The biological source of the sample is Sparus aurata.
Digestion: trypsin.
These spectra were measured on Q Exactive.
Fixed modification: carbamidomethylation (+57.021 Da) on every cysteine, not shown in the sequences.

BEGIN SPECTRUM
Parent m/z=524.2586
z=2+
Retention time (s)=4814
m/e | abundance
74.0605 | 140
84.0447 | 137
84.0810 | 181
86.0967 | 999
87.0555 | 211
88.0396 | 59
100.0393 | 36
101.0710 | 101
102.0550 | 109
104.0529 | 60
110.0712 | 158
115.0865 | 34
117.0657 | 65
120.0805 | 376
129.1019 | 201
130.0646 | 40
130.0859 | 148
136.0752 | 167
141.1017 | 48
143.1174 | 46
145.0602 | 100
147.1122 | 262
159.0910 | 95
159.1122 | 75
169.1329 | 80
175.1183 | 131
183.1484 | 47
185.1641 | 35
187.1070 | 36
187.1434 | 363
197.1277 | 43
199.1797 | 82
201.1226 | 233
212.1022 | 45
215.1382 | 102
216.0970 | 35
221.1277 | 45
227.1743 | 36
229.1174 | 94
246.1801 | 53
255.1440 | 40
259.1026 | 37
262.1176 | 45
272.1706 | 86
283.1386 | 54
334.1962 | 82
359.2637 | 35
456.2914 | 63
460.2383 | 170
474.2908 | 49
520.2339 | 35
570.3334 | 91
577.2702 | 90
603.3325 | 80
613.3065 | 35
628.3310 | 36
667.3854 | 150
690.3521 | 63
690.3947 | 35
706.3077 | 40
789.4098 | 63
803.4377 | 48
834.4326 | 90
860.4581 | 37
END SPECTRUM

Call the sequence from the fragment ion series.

The 2+ precursor at m/z 524.2586 corresponds to a neutral mass of 1046.503 Da.

Stepping through the y ions from the C-terminus, beginning from water plus a proton (19.018):
y1 147.1122: +128.0944 = K
y2 246.1801: +99.0679 = V
y3 359.2637: +113.0836 = L/I
y4 474.2908: +115.0271 = D
y5 603.3325: +129.0417 = E
y6 789.4098: +186.0773 = W
Step from the last y ion to MH+: 258.10 = tentatively E + E

b ions, from the N-terminus, starting at a proton (1.007):
b2 145.0602: +144.0529 = maybe G + S; order not shown
b3 259.1026: +114.0424 = N

Together the steps give {144.0529}NWEDLVK, with each open stretch written as its mass. Read L as L or I.

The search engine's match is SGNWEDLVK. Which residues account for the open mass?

144.0529 = SG (calculated 144.053)
Peptide mass: 1046.503 Da (calculated).

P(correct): 0.99
Marked peaks:
imm. E-H2O	84.0447
imm. K-NH3	84.0810
imm. L/I	86.0967
imm. N	87.0555
imm. D	88.0396
imm. E	102.0550
a2	117.0657
y1-H2O	129.1019
y1-NH3	130.0859
b2	145.0602
y1	147.1122
imm. W	159.0910
y2	246.1801
b3	259.1026
y3	359.2637
y4	474.2908
y5	603.3325
y6	789.4098